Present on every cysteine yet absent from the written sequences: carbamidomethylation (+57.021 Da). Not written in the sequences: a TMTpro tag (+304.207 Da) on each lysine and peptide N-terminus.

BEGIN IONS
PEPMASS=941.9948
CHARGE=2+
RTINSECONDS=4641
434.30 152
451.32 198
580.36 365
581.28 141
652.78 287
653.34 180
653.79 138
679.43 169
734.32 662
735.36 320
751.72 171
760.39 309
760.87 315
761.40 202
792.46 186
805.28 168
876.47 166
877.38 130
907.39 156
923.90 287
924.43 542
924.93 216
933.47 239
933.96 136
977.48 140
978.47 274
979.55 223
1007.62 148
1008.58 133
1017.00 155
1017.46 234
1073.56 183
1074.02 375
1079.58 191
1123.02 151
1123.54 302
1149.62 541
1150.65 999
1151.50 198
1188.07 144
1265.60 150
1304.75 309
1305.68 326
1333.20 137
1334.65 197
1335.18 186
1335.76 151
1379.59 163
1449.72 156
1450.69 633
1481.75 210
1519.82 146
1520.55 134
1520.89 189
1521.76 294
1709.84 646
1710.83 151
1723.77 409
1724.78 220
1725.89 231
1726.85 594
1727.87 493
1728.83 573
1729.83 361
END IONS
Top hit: EANDAATFGSLVIDR
Est. probability: 90%
Modified residues: only the fixed ones
Share of listed intensity explained: 14%
Cleavages seen: 5 of 14
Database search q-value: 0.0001
From protein: Putative two-component system response regulator (KY5_5036c, A0A291QEZ7)
Protein positions: 125-139
Organism: Streptomyces formicae
Precursor neutral mass: 1881.975 Da
Residues the ladder does not order: A2-D4, F8-R15
Fragment matches: 734.32 = b4 | 1149.62 = y11 | 735.36 = b4 M+1 | 805.28 = b5 | 876.47 = b6 | 1449.72 = y14 | 434.30 = b1 | 1007.62 = y9 | 977.48 = b7

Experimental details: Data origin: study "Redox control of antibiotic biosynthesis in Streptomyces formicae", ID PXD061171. Sample origin: Streptomyces formicae. Sample conditions: material: whole-cell biomass; medium: SFM agar; time: 5 days growth. enzyme=trypsin. Acquisition details: instrument Orbitrap Eclipse, fragmentation CID. The fragment scans are low resolution (about ±0.5 m/z).